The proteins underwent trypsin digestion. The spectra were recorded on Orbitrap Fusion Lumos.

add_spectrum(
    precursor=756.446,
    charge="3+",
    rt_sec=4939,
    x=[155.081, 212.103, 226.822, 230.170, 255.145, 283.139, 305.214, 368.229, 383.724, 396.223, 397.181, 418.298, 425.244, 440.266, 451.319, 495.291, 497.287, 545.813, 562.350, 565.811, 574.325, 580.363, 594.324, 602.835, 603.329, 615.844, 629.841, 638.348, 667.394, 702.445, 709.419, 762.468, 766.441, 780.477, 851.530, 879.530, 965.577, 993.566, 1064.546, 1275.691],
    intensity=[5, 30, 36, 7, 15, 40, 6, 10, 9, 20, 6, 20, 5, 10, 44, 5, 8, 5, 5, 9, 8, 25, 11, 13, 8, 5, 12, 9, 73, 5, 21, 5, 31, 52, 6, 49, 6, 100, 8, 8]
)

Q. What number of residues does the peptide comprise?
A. A total of 16 residues.

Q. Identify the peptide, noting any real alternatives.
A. (+304.21)-IYQGLNPGGALVLSEK(+304.21)
ID confidence: confident

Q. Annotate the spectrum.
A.
993.566  b6
667.394  y3
780.477  y4
879.530  b5
451.319  y1
283.139  int(PGGA)
766.441  b4
212.103  int(NP)
580.363  y2
709.419  b3
418.298  b1
396.223  int(PGGAL)
1275.691  b10
305.214  cleaved tag
965.577  a6
851.530  a5
495.291  int(PGGALV)
155.081  int(PG)
562.350  y2-H2O
762.468  y4-H2O

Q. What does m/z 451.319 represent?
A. At m/z 451.319 the ion is y1, which denotes the last residue (K), charge 1+.

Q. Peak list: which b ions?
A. b1, b3, b4, b5, b6 and b10.